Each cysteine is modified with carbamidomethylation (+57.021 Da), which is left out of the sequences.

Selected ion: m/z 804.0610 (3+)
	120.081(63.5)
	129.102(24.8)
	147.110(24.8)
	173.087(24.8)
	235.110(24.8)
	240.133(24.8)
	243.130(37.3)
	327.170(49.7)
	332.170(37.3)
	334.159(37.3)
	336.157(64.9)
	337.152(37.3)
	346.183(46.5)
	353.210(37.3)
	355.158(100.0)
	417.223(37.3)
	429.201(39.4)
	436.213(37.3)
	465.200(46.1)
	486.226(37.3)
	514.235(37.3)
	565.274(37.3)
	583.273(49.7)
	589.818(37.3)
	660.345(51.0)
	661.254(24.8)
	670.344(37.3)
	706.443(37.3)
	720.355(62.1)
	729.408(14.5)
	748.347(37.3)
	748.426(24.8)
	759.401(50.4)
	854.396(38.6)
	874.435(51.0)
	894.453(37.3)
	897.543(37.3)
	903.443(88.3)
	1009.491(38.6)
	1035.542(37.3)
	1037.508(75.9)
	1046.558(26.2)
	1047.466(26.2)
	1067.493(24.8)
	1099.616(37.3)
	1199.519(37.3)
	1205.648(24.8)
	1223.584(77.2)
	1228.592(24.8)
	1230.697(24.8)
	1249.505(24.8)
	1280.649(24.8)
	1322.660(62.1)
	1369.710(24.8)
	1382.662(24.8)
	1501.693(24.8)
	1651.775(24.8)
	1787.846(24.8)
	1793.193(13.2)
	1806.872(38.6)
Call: GVTAYLPGAEEVWYDVHTFQK
Est. probability: 90%
Other candidates: n/a
PTMs: none
Precursor error: -1.2 ppm
Matched intensity: 33%
Cleavages seen: 8 of 20
Precursor neutral mass: 2409.161 Da
Stretches of unproven order: G1-L6, P7-G8, A9-E11, H17-K21
Interpreted peaks:
imm. F: 120.081
a2: 129.102
b3-18: 240.133
internal TAY: 336.157
internal AEEV: 429.201
internal PGAEEV: 583.273
y5: 660.345
b8: 759.401
y7: 874.435
y15^2: 903.443
y8: 1037.508
y9: 1223.584
y10: 1322.660
b15: 1651.775
y15-18: 1787.846

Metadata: Sample organism: Cyprinus carpio. Enzyme: trypsin. Instrument for these spectra: TripleTOF 5600.